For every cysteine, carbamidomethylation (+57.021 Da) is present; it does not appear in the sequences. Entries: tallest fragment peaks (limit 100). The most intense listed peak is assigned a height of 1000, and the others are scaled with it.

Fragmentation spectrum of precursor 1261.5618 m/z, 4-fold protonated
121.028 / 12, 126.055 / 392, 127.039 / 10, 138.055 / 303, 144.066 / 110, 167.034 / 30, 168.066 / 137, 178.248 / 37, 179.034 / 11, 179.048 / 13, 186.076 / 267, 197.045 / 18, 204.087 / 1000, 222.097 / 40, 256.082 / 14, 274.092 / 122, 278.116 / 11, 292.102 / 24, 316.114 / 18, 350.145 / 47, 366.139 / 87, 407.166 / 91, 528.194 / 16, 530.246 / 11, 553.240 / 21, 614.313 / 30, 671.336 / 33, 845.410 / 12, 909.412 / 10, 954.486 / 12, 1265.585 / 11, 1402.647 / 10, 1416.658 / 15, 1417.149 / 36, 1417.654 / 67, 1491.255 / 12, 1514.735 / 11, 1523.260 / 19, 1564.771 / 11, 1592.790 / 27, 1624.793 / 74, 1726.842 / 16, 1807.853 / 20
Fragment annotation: no assignments
Suggested sequence: unidentified
Observed mass: 5042.218 Da

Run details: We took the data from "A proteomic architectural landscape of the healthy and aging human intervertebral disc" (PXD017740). The sample was taken from Homo sapiens. Sample details: material: intervertebral disc; extract: 4M guanidine hydrochloride extract, tryptic peptides; fraction: high pH reversed-phase fraction 2. Digestion: trypsin. Instrument and fragmentation method: Orbitrap Fusion Lumos, HCD.